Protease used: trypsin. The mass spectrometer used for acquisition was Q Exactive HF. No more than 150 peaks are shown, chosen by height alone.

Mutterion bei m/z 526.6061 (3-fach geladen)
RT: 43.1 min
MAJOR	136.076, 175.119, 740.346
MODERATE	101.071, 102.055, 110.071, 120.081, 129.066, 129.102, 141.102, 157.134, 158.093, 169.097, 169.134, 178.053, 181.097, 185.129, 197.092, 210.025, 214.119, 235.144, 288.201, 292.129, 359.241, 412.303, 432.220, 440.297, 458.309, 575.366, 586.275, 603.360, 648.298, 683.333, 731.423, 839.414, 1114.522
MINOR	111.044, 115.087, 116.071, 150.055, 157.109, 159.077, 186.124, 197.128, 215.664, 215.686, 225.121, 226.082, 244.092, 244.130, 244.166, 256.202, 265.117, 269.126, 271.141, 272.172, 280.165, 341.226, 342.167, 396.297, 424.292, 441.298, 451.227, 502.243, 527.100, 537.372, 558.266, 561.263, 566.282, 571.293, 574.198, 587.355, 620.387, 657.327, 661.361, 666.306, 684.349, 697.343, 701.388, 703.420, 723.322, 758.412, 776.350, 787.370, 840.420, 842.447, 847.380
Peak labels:
101.071	imm(Q)
102.055	imm(E)
136.076	imm(Y)
157.109	y1-H2O
158.093	y1-NH3
175.119	y1
341.226	b3
412.303	a4
432.220	y4
440.297	b4
441.298	b4 isotope
561.263	y5
575.366	a5
603.360	b5
648.298	y6
703.420	a6
731.423	b6
776.350	y8
842.447	b8-NH3
847.380	y9
Candidate: RLAVYQAGASEGAER
Match probability: 99%
Next best: none
Modified residues: none
Elemental formula: C66H108N22O23
Precursor error: +0.4 ppm
Matched intensity: 38%
Bonds covered: 9 of 14
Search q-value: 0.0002
Neutral mass: 1576.796 Da